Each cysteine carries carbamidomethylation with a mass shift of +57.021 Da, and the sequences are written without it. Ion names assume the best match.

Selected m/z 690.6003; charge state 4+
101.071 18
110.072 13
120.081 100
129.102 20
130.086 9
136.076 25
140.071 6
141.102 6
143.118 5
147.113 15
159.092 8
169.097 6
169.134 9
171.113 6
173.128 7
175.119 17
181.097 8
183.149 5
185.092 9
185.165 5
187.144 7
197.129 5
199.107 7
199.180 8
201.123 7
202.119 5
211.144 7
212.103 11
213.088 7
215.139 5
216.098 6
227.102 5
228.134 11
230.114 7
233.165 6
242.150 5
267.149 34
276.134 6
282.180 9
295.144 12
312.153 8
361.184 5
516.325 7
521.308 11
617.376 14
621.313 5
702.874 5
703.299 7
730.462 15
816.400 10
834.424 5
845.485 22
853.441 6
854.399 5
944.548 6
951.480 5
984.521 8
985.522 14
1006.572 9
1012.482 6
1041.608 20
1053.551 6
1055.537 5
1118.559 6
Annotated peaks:
175.119: y1
516.325: y4
617.376: y5
730.462: y6
845.485: y7
944.548: y8
1041.608: y9
521.308: y9^2
1118.559: y20^2
295.144: b2
621.313: b5
267.149: a2
143.118: internal GL-28
169.134: internal PV-28
171.113: internal GL
173.128: internal LS-28
181.097: internal TP-18
187.144: internal LT-28
197.129: internal PV
199.107: internal TP
201.123: internal LS
202.119: internal QT-28
212.103: internal QT-18
215.139: internal LT
227.102: internal PE
230.114: internal QT
242.150: internal IQ
276.134: internal FQ
312.153: internal PVD
101.071: Imm-Q
110.072: Imm-H
120.081: Imm-F
ID: FFQTPEGLSHGIQM[Oxidation]EPVDLTVNKR [90%]
PTMs: oxidation on M14 | Formula: C122H191N33O38S | Error: -1.0 ppm | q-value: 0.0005 | Precursor neutral mass: 2758.372 Da | Order not fixed by the main ion series: Q3-T4, E6-E15, V21-K23

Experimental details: The origin of the sample is Homo sapiens. Cleavage enzyme: trypsin. The measurements used Q Exactive Plus as the mass spectrometer and HCD for fragmentation.